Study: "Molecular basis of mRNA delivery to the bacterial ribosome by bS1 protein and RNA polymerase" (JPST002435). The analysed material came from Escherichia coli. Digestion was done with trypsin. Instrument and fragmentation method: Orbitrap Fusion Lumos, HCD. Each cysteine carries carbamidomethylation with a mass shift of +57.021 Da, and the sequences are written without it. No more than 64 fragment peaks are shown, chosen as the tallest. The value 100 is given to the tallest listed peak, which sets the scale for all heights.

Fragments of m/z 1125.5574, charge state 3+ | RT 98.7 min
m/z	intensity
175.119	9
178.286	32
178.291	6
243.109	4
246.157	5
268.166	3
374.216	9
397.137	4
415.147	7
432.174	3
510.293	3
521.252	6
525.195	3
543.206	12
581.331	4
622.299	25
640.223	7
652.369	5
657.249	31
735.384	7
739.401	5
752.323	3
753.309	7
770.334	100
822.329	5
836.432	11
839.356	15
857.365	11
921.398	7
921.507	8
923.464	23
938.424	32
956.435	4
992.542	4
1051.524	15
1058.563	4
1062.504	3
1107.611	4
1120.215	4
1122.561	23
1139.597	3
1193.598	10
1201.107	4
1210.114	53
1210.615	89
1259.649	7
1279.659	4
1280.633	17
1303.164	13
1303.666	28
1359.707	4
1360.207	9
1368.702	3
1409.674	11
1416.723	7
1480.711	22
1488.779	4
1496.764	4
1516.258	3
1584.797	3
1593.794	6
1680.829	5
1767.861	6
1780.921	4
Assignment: [Gln->pyro-Glu]-QSSEQNLSVPVALEAASSIAESAAQSTITM[Oxidation]QAR
Probability correct: 99%
Formula: C139H232N40O55S; Precursor mass error: +5.8 ppm; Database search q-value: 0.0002; Species: Escherichia coli; Precursor neutral mass: 3373.650 Da; Order not fixed by the main ion series: Q1-E4, P10-A16
Peak assignments: y1 (175.119) | internal QN (243.109) | y2 (246.157) | internal PVA (268.166) | y3 (374.216) | b4-H2O (397.137) | b4 (415.147) | internal SSEQ (432.174) | internal PVALE (510.293) | y4 (521.252) | b5-H2O (525.195) | b5 (543.206) | internal PVALEA (581.331) | y5 (622.299) | b6-NH3 (640.223) | b6 (657.249) | y6 (735.384) | b7-H2O (752.323) | b7-NH3 (753.309) | b7 (770.334) | y7 (836.432) | b8-H2O (839.356) | b8 (857.365) | y8 (923.464) | b9-H2O (938.424) | b9 (956.435) | y9 (1051.524) | y10-CH4SO (1058.563) | y10 (1122.561) | y11 (1193.598) | y24-H2O++ (1201.107) | y24++ (1210.114) | y24++ iso1 (1210.615) | y25++ (1259.649) | y12 (1280.633) | y26++ (1303.164) | y26++ iso1 (1303.666) | y27++ (1359.707) | y27++ iso1 (1360.207) | y13 (1409.674) | y28++ (1416.723) | y14 (1480.711) | y15 (1593.794) | y16 (1680.829) | y17 (1767.861)